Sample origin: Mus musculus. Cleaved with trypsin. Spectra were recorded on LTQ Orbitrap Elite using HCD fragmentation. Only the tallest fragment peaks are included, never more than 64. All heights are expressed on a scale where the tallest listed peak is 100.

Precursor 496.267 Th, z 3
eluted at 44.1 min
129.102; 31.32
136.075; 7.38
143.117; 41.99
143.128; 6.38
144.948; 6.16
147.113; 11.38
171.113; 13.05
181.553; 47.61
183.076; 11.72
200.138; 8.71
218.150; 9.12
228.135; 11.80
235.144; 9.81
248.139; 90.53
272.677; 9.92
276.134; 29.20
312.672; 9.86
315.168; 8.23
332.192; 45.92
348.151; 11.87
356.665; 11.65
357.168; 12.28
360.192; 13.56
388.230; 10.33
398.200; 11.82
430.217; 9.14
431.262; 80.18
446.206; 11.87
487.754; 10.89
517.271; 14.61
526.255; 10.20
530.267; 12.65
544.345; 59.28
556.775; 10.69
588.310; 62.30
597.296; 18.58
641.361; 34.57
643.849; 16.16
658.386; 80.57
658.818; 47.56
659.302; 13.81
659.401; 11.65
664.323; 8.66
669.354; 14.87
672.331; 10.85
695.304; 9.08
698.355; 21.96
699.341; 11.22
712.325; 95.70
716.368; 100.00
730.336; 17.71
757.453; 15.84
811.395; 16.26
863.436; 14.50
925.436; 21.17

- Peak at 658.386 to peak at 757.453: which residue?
  A difference of 99.067 is observed; it matches valine (V), residue mass 99.068.

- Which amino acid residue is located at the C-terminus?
  Residue: lysine (K).

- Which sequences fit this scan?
  EASKQADVNLVNAK
Confidence in the match: 0.99

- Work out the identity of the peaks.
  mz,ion
129.10,y1-H2O
147.11,y1
183.08,b2-H2O
200.14,y2-H2O
218.15,y2
228.14,internal-NL
272.68,y5^2
315.17,y3-NH3
332.19,y3
356.67,b7-H2O^2
398.20,b4-H2O
431.26,y4
544.35,y5
597.30,b6-H2O
641.36,y6-NH3
658.39,y6
712.33,b7-H2O
730.34,b7
757.45,y7
811.40,b8-H2O
925.44,b9-H2O

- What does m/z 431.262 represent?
  The signal at m/z 431.262 is annotated y4: the last 4 residues (VNAK), charge 1+.